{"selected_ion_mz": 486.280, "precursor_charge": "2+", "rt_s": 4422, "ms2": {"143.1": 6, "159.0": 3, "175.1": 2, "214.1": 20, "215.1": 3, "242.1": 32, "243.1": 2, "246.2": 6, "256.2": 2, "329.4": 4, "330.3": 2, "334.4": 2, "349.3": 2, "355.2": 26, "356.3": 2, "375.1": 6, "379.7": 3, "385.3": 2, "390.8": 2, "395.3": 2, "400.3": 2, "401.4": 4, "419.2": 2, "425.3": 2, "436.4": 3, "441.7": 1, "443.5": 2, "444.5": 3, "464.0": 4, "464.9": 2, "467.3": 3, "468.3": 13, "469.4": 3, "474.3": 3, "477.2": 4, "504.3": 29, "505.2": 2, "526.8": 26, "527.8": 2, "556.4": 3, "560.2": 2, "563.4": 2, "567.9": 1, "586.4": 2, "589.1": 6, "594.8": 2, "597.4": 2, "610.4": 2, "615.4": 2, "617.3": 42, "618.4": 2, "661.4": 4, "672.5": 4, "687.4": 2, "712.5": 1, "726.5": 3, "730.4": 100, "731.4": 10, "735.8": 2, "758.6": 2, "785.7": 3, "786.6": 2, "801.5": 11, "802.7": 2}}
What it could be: {"[Carbamidomethyl]-IALLEEAR": "strong"}
Modifications: carbamidomethylation on the N-terminus
Chemical formula: C42H74N12O14
Theoretical neutral mass: 970.5447 Da
Bond coverage: 6 of 7
Order not fixed by the main ion series: A7-R8
Peaks accounted for: y2 = 246.2, y3 = 375.1, y4 = 504.3, y5 = 617.3, y6 = 730.4, y7 = 801.5, y7^2+ = 401.4, b2 = 242.1, b3 = 355.2, b4 = 468.3, b5 = 597.4, b6 = 726.5, a1 = 143.1, a2 = 214.1, b3 13C = 356.3, b4 13C = 469.4, y4 13C = 505.2, y5 13C = 618.4, y6 13C = 731.4, y7 13C = 802.7

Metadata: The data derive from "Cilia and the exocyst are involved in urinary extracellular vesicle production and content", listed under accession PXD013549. Taxon: Canis lupus familiaris. The study asks how the exocyst subunit Exoc5, needed for ciliogenesis, affects the number and protein content of extracellular vesicles released by kidney tubule (MDCK) cells. Vesicles from control, Exoc5 knockdown and EXOC5 overexpressing MDCK cells, each in triplicate, were analysed by shotgun proteomics. Experimental condition: strain: MDCK; material: extracellular vesicles from conditioned medium; medium: MEM with 5% exosome-depleted FBS; extract: ultracentrifugation pellet, tryptic digest. The protease here was trypsin. The mass spectrometer used for acquisition was LTQ Orbitrap Elite. MS2 resolution: low (0.5 m/z tolerance).